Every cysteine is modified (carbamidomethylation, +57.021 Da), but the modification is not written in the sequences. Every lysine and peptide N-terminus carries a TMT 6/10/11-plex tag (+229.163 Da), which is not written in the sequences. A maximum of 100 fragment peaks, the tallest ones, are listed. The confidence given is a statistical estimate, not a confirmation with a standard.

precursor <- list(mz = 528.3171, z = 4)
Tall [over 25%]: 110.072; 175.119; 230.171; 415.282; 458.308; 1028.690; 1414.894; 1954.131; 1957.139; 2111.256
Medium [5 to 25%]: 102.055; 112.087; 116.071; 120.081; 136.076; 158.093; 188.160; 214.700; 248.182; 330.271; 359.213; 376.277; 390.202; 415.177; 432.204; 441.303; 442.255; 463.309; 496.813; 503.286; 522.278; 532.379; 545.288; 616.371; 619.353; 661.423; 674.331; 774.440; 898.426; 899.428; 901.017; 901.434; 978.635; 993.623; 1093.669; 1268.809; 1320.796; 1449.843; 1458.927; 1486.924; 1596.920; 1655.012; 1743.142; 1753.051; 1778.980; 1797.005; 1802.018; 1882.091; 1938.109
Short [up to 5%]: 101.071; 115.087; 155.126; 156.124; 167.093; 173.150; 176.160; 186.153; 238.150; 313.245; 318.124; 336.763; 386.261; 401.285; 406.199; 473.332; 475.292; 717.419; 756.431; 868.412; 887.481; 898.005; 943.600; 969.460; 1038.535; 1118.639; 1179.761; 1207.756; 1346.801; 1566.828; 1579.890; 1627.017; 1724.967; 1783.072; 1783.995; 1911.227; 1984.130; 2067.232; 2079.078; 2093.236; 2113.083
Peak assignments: y1 175.119 | y2 532.379 | y3 661.423 | y7 1118.639 | b1 359.213 | b2 522.278 | b4^2+ 496.813 | b5 1093.669 | b7 1320.796 | b8 1449.843 | y1-NH3 158.093 | y5-NH3 887.481 | imm(E) 102.055 | imm(R-NH3) 112.087 | imm(Y) 136.076 | intact tag 230.171
Top hit: EYLKTLNEEKR [probable, 90%]
Modified residues: only the fixed ones
Precursor mass error: -0.4 ppm
Explained intensity: 22%
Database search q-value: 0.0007
Protein: Nucleobindin-2 (NUCB2, P80303)
Location: 190-200
Species: Homo sapiens
Neutral mass: 2109.239 Da
Stretches of unproven order: L3-K4, L6-N7

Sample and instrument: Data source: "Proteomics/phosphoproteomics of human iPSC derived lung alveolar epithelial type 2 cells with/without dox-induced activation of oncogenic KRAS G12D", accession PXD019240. This sample is of Homo sapiens origin. The sample: strain: iPSC line with NKX2-1 GFP and SFTPC tdTomato reporters; material: iPSC-derived alveolar epithelial type 2 cells; genotype: doxycycline-inducible KRAS G12D in AAVS1; extract: whole proteome; tmt mix: doxycycline vs vehicle. The digesting enzyme was trypsin. Acquisition was done on Q Exactive HF-X. Charge deconvolution was applied to those fragments whose charge was readable.